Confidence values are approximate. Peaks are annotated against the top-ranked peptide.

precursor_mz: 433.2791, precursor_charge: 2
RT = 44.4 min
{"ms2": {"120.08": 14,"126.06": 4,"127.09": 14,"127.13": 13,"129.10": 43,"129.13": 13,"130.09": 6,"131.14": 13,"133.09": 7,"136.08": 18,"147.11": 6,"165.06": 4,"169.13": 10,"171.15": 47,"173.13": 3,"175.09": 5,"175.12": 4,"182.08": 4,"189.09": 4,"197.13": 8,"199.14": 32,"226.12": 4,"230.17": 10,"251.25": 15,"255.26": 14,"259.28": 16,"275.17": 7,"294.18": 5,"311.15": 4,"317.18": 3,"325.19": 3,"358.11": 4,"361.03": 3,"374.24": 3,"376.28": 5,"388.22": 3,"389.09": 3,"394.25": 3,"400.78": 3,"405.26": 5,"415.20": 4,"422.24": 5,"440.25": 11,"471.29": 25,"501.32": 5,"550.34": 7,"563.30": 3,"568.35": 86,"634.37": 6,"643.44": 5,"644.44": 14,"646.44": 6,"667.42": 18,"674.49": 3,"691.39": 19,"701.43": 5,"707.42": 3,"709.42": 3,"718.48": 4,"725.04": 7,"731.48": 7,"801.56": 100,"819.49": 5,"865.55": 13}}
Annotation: [(147.11, "y1"), (275.17, "y3"), (374.24, "y4"), (471.29, "y5"), (568.35, "y6"), (667.42, "y7"), (199.14, "b2"), (129.10, "y1-H2O"), (130.09, "y1-NH3"), (701.43, "b8-H2O"), (171.15, "a2"), (865.55, "prec"), (294.18, "internal VPP"), (325.19, "internal PVGA"), (422.24, "internal PPVGA")]
Candidate: VVVPPVGAK
Reliability: 0.99
Modified residues: none
Monoisotopic mass: 864.5433 Da
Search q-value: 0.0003
Source protein: Ribosome-binding protein 1 (RRBP1, Q9P2E9)
Protein's organism: Homo sapiens
Measured neutral mass: 864.544 Da
Stretches of unproven order: G7-A8

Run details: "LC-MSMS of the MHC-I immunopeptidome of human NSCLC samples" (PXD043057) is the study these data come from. Sample organism: Homo sapiens. No digest: the peptides were measured without adding a protease. Which instrument? orbitrap.